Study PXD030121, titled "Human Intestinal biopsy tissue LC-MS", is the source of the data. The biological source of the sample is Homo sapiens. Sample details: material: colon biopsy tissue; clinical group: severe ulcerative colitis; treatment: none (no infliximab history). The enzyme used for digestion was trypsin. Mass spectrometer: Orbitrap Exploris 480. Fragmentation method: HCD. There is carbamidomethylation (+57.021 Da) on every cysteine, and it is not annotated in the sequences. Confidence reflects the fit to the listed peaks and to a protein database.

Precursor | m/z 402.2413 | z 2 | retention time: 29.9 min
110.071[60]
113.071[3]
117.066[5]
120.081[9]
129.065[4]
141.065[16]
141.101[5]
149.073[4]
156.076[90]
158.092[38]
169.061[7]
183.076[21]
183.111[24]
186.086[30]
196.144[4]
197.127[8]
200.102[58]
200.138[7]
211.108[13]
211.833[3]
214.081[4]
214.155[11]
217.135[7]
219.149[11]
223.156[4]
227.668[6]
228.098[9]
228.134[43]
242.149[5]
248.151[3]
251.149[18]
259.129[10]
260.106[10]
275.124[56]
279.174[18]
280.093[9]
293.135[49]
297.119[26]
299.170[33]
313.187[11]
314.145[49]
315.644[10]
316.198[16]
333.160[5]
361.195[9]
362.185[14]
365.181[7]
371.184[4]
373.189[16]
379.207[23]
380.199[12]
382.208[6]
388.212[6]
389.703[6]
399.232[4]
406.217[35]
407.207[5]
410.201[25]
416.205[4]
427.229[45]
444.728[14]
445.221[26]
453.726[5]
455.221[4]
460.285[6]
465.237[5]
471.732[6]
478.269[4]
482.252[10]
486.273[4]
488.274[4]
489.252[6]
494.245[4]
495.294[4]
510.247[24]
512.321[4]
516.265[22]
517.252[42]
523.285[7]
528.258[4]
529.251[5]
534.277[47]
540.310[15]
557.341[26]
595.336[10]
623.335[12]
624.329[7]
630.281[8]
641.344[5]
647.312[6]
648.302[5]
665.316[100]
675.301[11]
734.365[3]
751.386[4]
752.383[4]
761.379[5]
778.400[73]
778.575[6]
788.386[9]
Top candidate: no confident match